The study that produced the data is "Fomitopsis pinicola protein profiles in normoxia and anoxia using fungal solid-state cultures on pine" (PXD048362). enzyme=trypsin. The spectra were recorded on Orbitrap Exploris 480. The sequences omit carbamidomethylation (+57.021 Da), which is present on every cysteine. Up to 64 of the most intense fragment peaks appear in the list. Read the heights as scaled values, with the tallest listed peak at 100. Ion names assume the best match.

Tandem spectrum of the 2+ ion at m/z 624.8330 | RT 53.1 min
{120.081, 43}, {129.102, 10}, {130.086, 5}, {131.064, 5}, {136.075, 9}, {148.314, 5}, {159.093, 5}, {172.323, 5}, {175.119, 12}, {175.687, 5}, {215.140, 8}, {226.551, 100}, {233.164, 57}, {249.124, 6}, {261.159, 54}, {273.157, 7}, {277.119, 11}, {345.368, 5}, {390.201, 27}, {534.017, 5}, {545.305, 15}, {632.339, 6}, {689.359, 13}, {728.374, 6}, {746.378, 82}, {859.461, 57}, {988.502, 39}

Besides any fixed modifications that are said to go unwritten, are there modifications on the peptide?
No, none.

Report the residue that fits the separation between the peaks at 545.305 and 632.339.
The observed gap, 87.034, agrees with the residue mass of serine (S), 87.032.

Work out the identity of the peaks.
120.081: immonium F, 175.119: y(1), 233.164: a(2), 249.124: int. FE-CO, 261.159: b(2), 277.119: int. FE, 390.201: b(3), 545.305: y(5), 632.339: y(6), 689.359: y(7), 728.374: y(8)-H2O, 746.378: y(8), 859.461: y(9), 988.502: y(10)

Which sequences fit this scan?
LFELGGSPATTR
Est. probability: 99%

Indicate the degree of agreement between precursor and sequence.
Compared with the calculated m/z (624.8328), the error amounts to +0.4 ppm.

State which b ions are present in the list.
b2 and b3.

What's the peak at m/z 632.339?
The m/z 632.339 peak is y(6), meaning the last 6 residues (SPATTR), charge 1+.

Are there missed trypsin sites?
No site was missed.